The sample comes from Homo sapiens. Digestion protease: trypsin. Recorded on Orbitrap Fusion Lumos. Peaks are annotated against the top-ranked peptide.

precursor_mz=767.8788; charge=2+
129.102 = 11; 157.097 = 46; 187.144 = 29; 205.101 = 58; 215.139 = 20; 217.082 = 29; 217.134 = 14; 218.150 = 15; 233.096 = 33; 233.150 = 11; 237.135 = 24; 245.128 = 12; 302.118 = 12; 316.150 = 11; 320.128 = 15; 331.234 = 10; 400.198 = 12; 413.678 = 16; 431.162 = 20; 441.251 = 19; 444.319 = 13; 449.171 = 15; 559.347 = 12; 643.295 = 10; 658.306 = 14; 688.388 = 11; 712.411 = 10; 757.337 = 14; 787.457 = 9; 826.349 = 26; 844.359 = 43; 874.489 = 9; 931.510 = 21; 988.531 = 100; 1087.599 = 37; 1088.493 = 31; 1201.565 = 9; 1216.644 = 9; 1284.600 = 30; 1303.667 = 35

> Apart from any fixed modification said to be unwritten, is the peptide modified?
No, none.

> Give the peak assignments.
215.14 y2-H2O, 233.15 y2, 237.14 b2, 400.20 b3, 413.68 b7-H2O++, 826.35 b7-H2O, 844.36 b7, 1201.57 b10, 1284.60 b11-H2O

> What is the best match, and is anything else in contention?
VHYENNSPFLTIT, 99%

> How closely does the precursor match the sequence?
By calculation the m/z is 767.8805, which means an error of -2.2 ppm.

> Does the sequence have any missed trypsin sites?
There are none.

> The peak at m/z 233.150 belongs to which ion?
You are looking at y2 at m/z 233.150, which corresponds to the last 2 residues (IT), charge 1+.

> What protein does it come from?
Dolichyl-diphosphooligosaccharide--protein glycosyltransferase subunit 1 (RPN1, P04843), residues 216 to 228.